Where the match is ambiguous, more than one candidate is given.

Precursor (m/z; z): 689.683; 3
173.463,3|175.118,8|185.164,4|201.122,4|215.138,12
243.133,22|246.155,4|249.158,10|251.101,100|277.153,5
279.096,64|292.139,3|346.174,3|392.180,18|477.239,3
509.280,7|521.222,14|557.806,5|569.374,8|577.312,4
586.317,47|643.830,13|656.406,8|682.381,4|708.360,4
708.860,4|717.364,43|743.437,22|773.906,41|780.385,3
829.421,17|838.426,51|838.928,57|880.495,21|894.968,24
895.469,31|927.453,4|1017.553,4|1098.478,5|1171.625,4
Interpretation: DYIEIFDGPHHSSPLIAR [99%]
Modified residues: none
Elemental formula: C94H139N25O28
Explained intensity: 95%
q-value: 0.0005
Termini: one end was not made by the enzyme
Interpreted peaks:
173.463,3 (n/a)|175.118,8 (y1)|185.164,4 (n/a)|201.122,4 (n/a)|215.138,12 (internal IE-CO)
243.133,22 (internal IE)|246.155,4 (y2)|249.158,10 (internal YI-CO)|251.101,100 (a2)|277.153,5 (internal YI)
279.096,64 (b2)|292.139,3 (internal GPH)|346.174,3 (n/a)|392.180,18 (b3)|477.239,3 (n/a)
509.280,7 (y9²⁺)|521.222,14 (b4)|557.806,5 (y10²⁺)|569.374,8 (y5)|577.312,4 (y11-H2O²⁺)
586.317,47 (y11²⁺)|643.830,13 (y12²⁺)|656.406,8 (y6)|682.381,4 (n/a)|708.360,4 (y13-H2O²⁺)
708.860,4 (y13-H2O²⁺ 13C)|717.364,43 (y13²⁺)|743.437,22 (y7)|773.906,41 (y14²⁺)|780.385,3 (n/a)
829.421,17 (y15-H2O²⁺)|838.426,51 (y15²⁺)|838.928,57 (y15²⁺ 13C)|880.495,21 (y8)|894.968,24 (y16²⁺)
895.469,31 (y16²⁺ 13C)|927.453,4 (n/a)|1017.553,4 (y9)|1098.478,5 (n/a)|1171.625,4 (y11)

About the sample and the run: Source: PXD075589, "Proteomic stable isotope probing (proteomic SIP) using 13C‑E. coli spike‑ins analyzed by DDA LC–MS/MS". The digestion used trypsin. Instrument: Orbitrap Fusion, HCD.